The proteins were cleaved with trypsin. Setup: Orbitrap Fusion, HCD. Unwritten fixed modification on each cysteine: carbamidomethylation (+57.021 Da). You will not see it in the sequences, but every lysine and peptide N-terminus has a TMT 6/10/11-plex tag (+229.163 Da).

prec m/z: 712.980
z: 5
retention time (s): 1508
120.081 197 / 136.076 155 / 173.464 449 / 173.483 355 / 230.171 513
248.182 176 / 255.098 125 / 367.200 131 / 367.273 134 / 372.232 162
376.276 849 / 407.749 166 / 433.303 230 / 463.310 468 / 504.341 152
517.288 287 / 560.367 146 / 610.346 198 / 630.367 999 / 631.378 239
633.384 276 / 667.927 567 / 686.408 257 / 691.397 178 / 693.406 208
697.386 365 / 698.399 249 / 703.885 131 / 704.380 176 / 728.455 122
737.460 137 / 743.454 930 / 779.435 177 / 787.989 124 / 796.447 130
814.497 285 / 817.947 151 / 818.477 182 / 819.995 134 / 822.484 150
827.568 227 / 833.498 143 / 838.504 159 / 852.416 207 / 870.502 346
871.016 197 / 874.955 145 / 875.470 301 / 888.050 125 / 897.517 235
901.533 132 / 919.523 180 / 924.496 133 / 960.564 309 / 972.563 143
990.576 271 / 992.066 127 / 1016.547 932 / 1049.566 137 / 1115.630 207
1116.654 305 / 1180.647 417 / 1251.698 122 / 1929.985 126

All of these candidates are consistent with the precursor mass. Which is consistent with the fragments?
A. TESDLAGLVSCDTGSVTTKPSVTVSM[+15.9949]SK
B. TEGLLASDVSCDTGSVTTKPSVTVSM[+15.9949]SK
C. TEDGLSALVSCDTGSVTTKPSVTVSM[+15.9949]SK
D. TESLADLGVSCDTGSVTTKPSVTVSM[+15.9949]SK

B
Count of matched b and y ions: 11 for A, 16 for B, 11 for C and 11 for D.

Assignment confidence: 99%
Peak identities:
  376.276 y(1)
  463.310 y(2)
  610.346 y(3)
  697.386 y(4)
  796.447 y(5)
  1180.647 y(9)
  819.995 y(11)++
  870.502 y(12)++
  992.066 y(15)++
  517.288 b(3)
  630.367 b(4)
  743.454 b(5)
  814.497 b(6)
  901.533 b(7)
  1016.547 b(8)
  1115.630 b(9)
  633.384 y(4)-CH4SO
  833.498 y(6)-CH4SO
  1116.654 y(9)-CH4SO
  838.504 y(12)-CH4SO++
  560.367 int(TTK)
  230.171 whole tag